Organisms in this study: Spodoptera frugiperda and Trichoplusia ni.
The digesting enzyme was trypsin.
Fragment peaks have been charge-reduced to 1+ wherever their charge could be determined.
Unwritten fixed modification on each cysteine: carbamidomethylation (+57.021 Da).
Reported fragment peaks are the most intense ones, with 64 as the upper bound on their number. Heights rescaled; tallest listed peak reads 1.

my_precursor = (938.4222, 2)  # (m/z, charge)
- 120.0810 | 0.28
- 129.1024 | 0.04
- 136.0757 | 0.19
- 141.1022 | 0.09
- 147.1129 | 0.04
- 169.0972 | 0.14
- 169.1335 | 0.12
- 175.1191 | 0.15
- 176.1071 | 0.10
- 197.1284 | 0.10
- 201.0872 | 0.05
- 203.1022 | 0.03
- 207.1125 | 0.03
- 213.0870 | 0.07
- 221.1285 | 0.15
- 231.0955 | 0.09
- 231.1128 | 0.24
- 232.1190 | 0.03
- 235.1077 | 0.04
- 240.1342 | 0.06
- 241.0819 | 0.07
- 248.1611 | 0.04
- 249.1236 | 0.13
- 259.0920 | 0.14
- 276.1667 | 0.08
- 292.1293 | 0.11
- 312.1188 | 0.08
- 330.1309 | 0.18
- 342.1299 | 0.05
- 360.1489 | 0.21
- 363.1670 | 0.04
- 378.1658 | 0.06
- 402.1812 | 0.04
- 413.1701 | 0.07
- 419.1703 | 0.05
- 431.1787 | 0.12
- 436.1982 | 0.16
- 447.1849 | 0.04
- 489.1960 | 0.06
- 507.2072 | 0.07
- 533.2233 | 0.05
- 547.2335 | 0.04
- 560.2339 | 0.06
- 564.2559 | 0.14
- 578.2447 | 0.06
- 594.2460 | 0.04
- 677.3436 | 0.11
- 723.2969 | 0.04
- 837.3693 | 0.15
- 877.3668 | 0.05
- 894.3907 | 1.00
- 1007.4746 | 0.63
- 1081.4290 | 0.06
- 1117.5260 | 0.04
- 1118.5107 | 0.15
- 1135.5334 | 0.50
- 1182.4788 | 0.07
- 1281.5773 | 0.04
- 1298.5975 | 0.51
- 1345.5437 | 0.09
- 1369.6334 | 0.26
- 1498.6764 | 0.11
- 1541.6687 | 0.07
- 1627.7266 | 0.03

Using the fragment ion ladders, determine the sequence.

At charge 2+, a precursor m/z of 938.4222 gives a neutral mass of 1874.830 Da.

We read the y series from the C-terminus, starting from water plus a proton (19.018):
y1 175.1191: +156.1013 = R
y2 276.1667: +101.0476 = T
y3 436.1982: +160.0315 = C(+57.02)
y4 564.2559: +128.0577 = Q
y5 677.3436: +113.0877 = L/I
y6 837.3693: +160.0257 = C(+57.02)
y7 894.3907: +57.0214 = G
y8 1007.4746: +113.0839 = L/I
y9 1135.5334: +128.0588 = Q
y10 1298.5975: +163.0641 = Y
y11 1369.6334: +71.0359 = A
y12 1498.6764: +129.0430 = E
y13 1627.7266: +129.0502 = E
Taking the last y ion from MH+ leaves 248.11 = possibly F + T (order not shown)

b ions: N-terminus first, starting mass one proton (1.007):
b2 249.1236: +248.1163 = possibly F + T (order not shown)
b3 378.1658: +129.0422 = E
b4 507.2072: +129.0414 = E
b5 578.2447: +71.0375 = A

Combined: [248.1163 Da]EEAYQLGCLQCTR. These steps give only the mass of each gap. L = Leu or Ile.

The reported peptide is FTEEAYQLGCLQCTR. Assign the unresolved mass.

FT accounts for the 248.1163 gap (calc. 248.116).
The peptide's calculated mass is 1874.829 Da.

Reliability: firm
Fragment ions: y1 +R at 175.1191 | y2 +T at 276.1667 | y3 +C at 436.1982 | y4 +Q at 564.2559 | y5 +L at 677.3436 | y6 +C at 837.3693 | y7 +G at 894.3907 | y8 +L at 1007.4746 | y9 +Q at 1135.5334 | y10 +Y at 1298.5975 | y11 +A at 1369.6334 | y12 +E at 1498.6764 | y13 +E at 1627.7266 | b2 +FT at 249.1236 | b3 +E at 378.1658 | b4 +E at 507.2072 | b5 +A at 578.2447 | y3-17 at 419.1703 | y4-17 at 547.2335 | y7-17 at 877.3668 | y9-18 at 1117.5260 | y9-17 at 1118.5107 | y10-17 at 1281.5773 | b2-18 at 231.1128 | b4-18 at 489.1960 | b5-18 at 560.2339 | b6-18 at 723.2969 | b10-17 at 1182.4788 | a2 at 221.1285 | int(EA) at 201.0872 | int(TE-28) at 203.1022 | int(AY-28) at 207.1125 | int(TE-18) at 213.0870 | int(TE) at 231.0955 | int(AY) at 235.1077 | int(EE-18) at 241.0819 | int(EE) at 259.0920 | int(YQ) at 292.1293 | int(EEA-18) at 312.1188 | int(EEA) at 330.1309 | int(AYQ) at 363.1670 | int(CLQ) at 402.1812 | int(TEEA) at 431.1787 | Imm-F at 120.0810 | Imm-Y at 136.0757